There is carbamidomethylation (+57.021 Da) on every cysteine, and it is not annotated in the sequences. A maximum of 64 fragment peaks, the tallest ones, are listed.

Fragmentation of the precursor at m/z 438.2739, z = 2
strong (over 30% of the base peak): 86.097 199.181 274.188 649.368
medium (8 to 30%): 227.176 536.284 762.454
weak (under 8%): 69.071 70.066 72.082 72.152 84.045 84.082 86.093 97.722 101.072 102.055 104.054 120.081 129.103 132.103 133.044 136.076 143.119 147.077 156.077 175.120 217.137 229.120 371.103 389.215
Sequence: ILIFDVR (confidence 99%)
Modified residues: none
Molecular formula: C42H70N10O10
Calculated monoisotopic mass: 874.5276 Da
Mass error: +6.4 ppm
Matched intensity: 86%
Bond coverage: 6 of 6
From protein: Eukaryotic translation initiation factor 3 subunit I (v1g239264, A7RM20)
Neutral mass: 874.533 Da
Residues the ladder does not order: none
Identified fragments:
imm. L/I: 86.097
a2: 199.181
y2: 274.188
y5: 649.368
b2: 227.176
y4: 536.284
y6: 762.454
imm. V: 72.082
imm. F: 120.081
y3: 389.215
y1: 175.120

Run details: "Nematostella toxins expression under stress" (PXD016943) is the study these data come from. Material from Nematostella vectensis was analysed. Experimental condition: material: whole polyps (3 females pooled); strain: North Carolina population; treatment: control (20 °C, normal conditions). Protein cleavage by trypsin. Instrument: Q Exactive; fragmentation: HCD.